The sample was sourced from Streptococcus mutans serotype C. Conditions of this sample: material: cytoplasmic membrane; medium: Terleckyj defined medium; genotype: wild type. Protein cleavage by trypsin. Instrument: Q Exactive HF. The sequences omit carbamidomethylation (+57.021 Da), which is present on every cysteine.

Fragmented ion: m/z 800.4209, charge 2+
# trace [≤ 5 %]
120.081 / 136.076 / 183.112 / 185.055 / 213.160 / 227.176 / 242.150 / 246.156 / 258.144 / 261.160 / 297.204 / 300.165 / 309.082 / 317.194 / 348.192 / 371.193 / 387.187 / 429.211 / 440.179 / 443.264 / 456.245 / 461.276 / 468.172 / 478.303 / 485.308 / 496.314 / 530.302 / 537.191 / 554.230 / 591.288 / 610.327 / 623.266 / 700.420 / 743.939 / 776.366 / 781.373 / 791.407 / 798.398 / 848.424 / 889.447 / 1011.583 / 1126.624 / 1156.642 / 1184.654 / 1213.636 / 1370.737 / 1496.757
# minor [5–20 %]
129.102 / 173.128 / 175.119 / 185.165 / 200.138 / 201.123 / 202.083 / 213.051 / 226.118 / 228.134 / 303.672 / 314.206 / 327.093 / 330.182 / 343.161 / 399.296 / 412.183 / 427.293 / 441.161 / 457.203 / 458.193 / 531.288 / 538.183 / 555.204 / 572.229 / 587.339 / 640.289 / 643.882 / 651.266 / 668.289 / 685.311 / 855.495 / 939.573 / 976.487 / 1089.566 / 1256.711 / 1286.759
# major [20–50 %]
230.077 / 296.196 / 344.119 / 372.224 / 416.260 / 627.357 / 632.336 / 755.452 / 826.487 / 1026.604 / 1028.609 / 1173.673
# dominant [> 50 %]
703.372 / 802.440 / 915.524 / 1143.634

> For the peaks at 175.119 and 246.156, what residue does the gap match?
The gap equals 71.037 and corresponds to alanine (A), which has a residue mass of 71.037.

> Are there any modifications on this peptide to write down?
The answer is no.

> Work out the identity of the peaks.
* 175.12 = y1
* 246.16 = y2
* 317.19 = y3
* 416.26 = y4
* 531.29 = y5
* 632.34 = y6
* 703.37 = y7
* 802.44 = y8
* 915.52 = y9
* 1028.61 = y10
* 1143.63 = y11
* 1256.71 = y12
* 230.08 = b2
* 344.12 = b3
* 457.20 = b4
* 572.23 = b5
* 685.31 = b6
* 798.40 = b7
* 300.17 = y3-NH3
* 1011.58 = y10-NH3
* 213.05 = b2-NH3
* 327.09 = b3-NH3
* 440.18 = b4-NH3
* 555.20 = b5-NH3
* 668.29 = b6-NH3
* 781.37 = b7-NH3
* 202.08 = a2
* 429.21 = a4
* 791.41 = precursor-H2O++
* 185.17 = internal-LV-CO
* 200.14 = internal-NL-CO
* 213.16 = internal-LV
* 227.18 = internal-IL
* 228.13 = internal-NL
* 242.15 = internal-VAA
* 343.16 = internal-DNL
* 387.19 = internal-VATD
* 456.25 = internal-NLDI

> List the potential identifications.
NDNLDILVATDVAAR
Reliability: 99%

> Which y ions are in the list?
y1, y2, y3, y4, y5, y6, y7, y8, y9, y10, y11 and y12.